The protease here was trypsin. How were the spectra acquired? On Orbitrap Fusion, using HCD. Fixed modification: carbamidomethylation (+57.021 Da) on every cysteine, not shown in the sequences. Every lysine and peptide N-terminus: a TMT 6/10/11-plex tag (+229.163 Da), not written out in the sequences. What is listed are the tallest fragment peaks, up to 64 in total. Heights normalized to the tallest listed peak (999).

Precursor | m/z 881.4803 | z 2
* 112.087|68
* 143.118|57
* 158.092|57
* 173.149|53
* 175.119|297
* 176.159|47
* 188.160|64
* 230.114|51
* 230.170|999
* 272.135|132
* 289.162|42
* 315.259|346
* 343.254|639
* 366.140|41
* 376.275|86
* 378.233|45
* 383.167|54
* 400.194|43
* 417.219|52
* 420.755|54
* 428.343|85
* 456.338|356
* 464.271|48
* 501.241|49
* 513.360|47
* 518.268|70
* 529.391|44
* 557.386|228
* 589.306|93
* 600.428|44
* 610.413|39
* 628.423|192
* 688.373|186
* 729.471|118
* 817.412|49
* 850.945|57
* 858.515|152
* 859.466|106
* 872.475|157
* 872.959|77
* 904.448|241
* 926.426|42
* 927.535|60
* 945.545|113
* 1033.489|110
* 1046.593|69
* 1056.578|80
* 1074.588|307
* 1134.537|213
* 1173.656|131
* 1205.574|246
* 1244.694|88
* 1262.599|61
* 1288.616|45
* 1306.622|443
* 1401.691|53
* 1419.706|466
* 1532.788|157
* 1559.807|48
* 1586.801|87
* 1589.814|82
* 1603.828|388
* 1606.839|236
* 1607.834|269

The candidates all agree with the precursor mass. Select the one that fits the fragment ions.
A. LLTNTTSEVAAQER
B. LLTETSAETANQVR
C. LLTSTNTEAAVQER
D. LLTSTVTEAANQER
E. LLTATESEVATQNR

E, i.e. LLTATESEVATQNR.

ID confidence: 99%
Peak annotations: 112.087 = immonium R-NH3; 158.092 = y1-NH3; 175.119 = y1; 230.114 = int TQ; 230.170 = intact tag; 272.135 = y2-NH3; 289.162 = y2; 315.259 = a1; 343.254 = b1; 400.194 = y3-NH3; 417.219 = y3; 428.343 = a2; 456.338 = b2; 501.241 = y4-NH3; 518.268 = y4; 529.391 = a3; 557.386 = b3; 589.306 = y5; 600.428 = a4; 610.413 = b4-H2O; 628.423 = b4; 688.373 = y6; 729.471 = b5; 817.412 = y7; 858.515 = b6; 872.475 = precursor-H2O 2+; 872.959 = precursor-NH3 2+; 904.448 = y8; 927.535 = b7-H2O; 945.545 = b7; 1033.489 = y9; 1046.593 = a8; 1056.578 = b8-H2O; 1074.588 = b8; 1134.537 = y10; 1173.656 = b9; 1205.574 = y11; 1244.694 = b10; 1288.616 = y12-H2O; 1306.622 = y12; 1401.691 = y13-H2O; 1419.706 = y13